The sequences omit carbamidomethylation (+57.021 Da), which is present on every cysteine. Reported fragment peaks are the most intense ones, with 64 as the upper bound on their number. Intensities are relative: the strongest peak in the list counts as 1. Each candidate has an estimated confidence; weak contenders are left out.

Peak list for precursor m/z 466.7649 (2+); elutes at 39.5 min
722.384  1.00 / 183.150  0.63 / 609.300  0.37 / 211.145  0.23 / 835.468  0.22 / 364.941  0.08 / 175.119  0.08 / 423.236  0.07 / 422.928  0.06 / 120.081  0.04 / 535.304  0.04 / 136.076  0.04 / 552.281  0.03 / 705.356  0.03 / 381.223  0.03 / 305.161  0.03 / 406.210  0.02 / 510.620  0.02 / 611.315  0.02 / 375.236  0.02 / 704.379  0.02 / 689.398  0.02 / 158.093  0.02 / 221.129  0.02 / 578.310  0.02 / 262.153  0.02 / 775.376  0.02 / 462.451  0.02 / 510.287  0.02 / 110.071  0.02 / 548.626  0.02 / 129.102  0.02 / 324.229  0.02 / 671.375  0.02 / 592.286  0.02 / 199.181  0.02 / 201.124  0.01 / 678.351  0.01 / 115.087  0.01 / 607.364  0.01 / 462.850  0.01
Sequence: PILGETFR
Estimated probability: 99%
Mods: none | Formula: C43H69N11O12 | Monoisotopic mass: 931.5127 Da | Error: +2.7 ppm | Cleavages seen: 6 of 7
Assigned peaks:
175.119  y1 +R
423.236  y3 +TF
552.281  y4 +E
609.300  y5 +G
722.384  y6 +L
835.468  y7 +I
211.145  b2 +PI
324.229  b3 +L
158.093  y1-NH3
305.161  y2-NH3
406.210  y3-NH3
704.379  y6-H2O
705.356  y6-NH3
183.150  a2
120.081  immonium F

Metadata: Species sampled: Homo sapiens. Fragmentation mode: HCD.